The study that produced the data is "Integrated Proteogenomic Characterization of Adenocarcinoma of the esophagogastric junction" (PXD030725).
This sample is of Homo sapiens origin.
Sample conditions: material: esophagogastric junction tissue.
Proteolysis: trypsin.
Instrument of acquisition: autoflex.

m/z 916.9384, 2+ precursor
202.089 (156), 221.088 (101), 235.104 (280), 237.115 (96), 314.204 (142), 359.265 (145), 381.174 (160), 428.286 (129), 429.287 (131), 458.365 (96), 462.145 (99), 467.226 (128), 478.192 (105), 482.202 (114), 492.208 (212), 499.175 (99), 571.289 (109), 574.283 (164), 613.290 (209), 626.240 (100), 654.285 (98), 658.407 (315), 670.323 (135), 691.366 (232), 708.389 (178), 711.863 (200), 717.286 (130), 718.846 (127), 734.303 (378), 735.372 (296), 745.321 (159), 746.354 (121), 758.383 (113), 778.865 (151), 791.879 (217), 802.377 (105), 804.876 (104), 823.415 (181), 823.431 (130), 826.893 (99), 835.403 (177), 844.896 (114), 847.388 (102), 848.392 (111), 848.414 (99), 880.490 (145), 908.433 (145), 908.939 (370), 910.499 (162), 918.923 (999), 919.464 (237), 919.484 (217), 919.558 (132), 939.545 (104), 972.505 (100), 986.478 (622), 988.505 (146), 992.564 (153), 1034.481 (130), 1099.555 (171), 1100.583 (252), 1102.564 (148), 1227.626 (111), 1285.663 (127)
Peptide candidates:
1. YAEQGGQIYDEGYLVK [high]
Modifications: none | Chemical formula: C83H121N19O28 | Error: -0.3 ppm | From protein: Alanine--tRNA ligase, cytoplasmic (AARS1, P49588) | Protein's organism: Homo sapiens | Precursor neutral mass: 1831.862 Da | Order taken from the database: E11-Y13, L14-K16
Interpreted peaks: b2+ 235.104, y3+ 359.265, b4+ 492.208, y6-NH3+ 691.366, y6+ 708.389, b7-NH3+ 717.286, b7+ 734.303, y13++ 735.372, y7+ 823.415, y15-NH3++ 826.893, y15++ 835.403, b8+ 847.388, b8+ M+1 848.392, precursor-NH3++ 908.433, y8+ 986.478, y9+ 1099.555, y10+ 1227.626